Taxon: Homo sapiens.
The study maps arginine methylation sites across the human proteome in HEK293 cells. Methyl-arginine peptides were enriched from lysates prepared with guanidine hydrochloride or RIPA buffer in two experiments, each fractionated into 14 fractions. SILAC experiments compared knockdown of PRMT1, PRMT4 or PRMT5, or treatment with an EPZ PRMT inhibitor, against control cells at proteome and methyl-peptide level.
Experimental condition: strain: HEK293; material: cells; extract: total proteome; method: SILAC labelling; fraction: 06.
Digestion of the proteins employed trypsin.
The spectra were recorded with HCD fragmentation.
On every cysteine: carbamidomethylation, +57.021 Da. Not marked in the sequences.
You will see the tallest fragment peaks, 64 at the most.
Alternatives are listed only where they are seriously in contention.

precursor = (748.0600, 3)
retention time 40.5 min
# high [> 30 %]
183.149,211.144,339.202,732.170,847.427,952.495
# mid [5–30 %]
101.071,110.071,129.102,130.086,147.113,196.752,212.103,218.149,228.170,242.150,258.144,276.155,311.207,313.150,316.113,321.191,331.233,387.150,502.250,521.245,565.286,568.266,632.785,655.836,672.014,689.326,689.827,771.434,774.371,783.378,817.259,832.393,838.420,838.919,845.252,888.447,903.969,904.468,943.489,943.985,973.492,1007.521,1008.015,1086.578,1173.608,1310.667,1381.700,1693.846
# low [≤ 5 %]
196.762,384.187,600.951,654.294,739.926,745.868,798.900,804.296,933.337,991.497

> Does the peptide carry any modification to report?
No.

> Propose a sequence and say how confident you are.
PLQPLPNTAHSISDRLPEEK (prob. 0.90)

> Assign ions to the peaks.
101.071 Q immonium; 110.071 H immonium; 129.102 y1-H2O; 130.086 y1-NH3; 147.113 y1; 183.149 a2; 211.144 b2; 212.103 internal PN; 242.150 internal LQ; 258.144 y2-H2O; 276.155 y2; 311.207 a3; 313.150 internal PNT; 321.191 b3-H2O; 339.202 b3; 384.187 internal PNTA; 502.250 y4; 521.245 internal PNTAH; 655.836 y11²⁺; 771.434 y6; 798.900 y14²⁺; 838.420 y15-H2O²⁺; 838.919 y15-NH3²⁺; 847.427 y15²⁺; 903.969 y16²⁺; 904.468 y16²⁺+i; 943.489 y17-H2O²⁺; 943.985 y17-NH3²⁺; 952.495 y17²⁺; 973.492 y8; 1007.521 y18-H2O²⁺; 1008.015 y18-NH3²⁺; 1086.578 y9; 1173.608 y10; 1310.667 y11; 1381.700 y12; 1693.846 y15

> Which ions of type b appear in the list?
b2 and b3.

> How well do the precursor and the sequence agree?
The mass error is -7.7 ppm, as the calculated m/z is 748.0657.